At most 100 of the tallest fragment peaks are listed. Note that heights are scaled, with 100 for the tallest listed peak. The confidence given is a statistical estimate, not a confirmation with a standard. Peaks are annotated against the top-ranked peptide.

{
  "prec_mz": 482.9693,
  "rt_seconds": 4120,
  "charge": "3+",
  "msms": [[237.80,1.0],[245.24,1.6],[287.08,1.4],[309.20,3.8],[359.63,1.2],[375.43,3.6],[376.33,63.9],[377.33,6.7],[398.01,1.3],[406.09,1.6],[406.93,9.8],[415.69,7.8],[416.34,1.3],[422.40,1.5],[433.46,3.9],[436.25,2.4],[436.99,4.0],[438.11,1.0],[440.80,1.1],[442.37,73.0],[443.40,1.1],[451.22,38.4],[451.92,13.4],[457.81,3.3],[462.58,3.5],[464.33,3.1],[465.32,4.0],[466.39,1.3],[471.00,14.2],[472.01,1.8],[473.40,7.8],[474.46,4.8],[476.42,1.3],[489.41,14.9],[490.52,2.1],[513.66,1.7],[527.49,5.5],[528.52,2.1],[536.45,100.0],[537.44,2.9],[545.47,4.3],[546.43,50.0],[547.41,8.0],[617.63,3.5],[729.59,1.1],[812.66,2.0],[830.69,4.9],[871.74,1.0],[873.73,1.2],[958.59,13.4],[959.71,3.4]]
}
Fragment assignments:
376.33: y1+
489.41: y2+
546.43: y3+
309.20: y4++
442.37: b2+
415.69: b6++
451.22: b7++
958.59: b8+
536.45: b9++
406.93: b6-H2O++
471.00: b8-H2O++
527.49: b9-H2O++
377.33: y1+ iso1
443.40: b2+ iso1
490.52: y2+ iso1
547.41: y3+ iso1
959.71: b8+ iso1
ID: (tmt)-LVADTTAGLK(tmt)
Confidence in the match: high
Intensity explained: 81%
Cleavages seen: 5 of 9
Source protein: Serine--glyoxylate transaminase (Synpcc7942_0191, Q31RU6)
Organism: Synechococcus elongatus
Neutral mass: 1445.886 Da

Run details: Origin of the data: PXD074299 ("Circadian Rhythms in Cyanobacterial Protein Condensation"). Species: Synechococcus elongatus PCC 7942 = FACHB-805. Conditions of this sample: strain: PCC 7942; time: dusk; extract: insoluble pellet fraction. Peptides were generated by digestion with trypsin. MS/MS on Orbitrap Fusion Lumos, fragmentation by CID. Fragment masses are of low resolution, good to about 0.5 m/z.